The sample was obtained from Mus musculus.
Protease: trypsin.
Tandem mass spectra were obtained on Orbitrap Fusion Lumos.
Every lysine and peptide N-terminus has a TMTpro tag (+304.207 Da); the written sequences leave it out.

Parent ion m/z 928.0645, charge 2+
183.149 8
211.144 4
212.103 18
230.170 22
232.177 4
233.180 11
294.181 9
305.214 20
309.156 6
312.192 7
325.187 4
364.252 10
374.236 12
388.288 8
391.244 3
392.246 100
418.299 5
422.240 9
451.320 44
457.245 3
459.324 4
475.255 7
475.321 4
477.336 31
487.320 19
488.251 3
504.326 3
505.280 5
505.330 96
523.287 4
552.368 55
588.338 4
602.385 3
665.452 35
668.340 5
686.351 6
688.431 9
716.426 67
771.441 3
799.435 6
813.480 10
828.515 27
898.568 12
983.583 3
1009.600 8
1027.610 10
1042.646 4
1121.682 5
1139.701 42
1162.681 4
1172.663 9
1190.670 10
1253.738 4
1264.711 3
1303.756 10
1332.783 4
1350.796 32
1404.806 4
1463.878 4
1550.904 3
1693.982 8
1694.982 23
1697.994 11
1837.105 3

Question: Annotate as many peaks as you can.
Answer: 183.149 is LP-CO internal; 211.144 is LP internal; 212.103 is PN internal; 294.181 is PIT-H2O internal; 305.214 is intact tag; 309.156 is PNP internal; 312.192 is PIT internal; 325.187 is LPN internal; 364.252 is a1; 392.246 is b1; 422.240 is LPNP internal; 451.320 is y1; 475.255 is PITY internal; 477.336 is a2; 487.320 is b2-H2O; 505.330 is b2; 523.287 is PNPIT internal; 552.368 is y2; 588.338 is PITYL internal; 602.385 is b3; 665.452 is y3; 686.351 is PNPITY internal; 688.431 is a4; 716.426 is b4; 813.480 is b5; 828.515 is y4; 1009.600 is b7-H2O; 1027.610 is b7; 1042.646 is y6; 1121.682 is y7-H2O; 1139.701 is y7; 1162.681 is a8; 1172.663 is b8-H2O; 1190.670 is b8; 1253.738 is y8; 1303.756 is b9; 1332.783 is y9-H2O; 1350.796 is y9; 1404.806 is b10; 1463.878 is y10

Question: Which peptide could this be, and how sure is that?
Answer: SLPNPITYLTK [very high]

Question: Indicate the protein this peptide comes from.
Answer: NADH dehydrogenase [ubiquinone] 1 beta subcomplex subunit 10 (Ndufb10, Q9DCS9), residues 25 to 35.